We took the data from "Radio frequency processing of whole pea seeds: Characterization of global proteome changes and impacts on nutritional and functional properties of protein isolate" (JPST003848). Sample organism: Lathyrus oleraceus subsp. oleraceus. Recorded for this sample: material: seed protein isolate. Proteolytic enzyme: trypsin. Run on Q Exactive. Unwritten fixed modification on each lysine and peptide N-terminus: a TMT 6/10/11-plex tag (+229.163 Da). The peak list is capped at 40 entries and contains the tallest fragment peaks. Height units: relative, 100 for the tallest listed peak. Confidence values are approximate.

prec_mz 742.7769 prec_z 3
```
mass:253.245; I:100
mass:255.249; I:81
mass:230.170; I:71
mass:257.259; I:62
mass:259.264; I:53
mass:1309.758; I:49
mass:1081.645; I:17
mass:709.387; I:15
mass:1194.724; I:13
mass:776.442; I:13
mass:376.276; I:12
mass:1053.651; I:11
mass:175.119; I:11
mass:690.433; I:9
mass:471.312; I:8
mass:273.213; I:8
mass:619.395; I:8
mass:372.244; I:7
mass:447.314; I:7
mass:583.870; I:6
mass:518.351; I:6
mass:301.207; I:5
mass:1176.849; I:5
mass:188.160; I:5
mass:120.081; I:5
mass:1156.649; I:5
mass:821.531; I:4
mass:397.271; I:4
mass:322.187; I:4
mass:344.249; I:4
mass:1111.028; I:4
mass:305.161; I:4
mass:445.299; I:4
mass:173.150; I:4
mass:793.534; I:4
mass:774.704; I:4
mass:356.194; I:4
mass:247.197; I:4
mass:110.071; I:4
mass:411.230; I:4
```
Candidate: FSKPYIDQVATAAK 98%
Mods: only the fixed ones; Monoisotopic mass: 2225.3028 Da; Precursor mass error: +2.7 ppm; Bond coverage: 9 of 13; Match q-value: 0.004; Order not fixed by the main ion series: F1-K3, P4-Y5, Q8-V9
Annotation: 120.081 Imm-F, 230.170 cleaved tag, 376.276 y1, 447.314 y2, 518.351 y3, 619.395 y4, 690.433 y5, 793.534 a3, 821.531 b3, 1053.651 a5, 1081.645 b5, 1194.724 b6, 1309.758 b7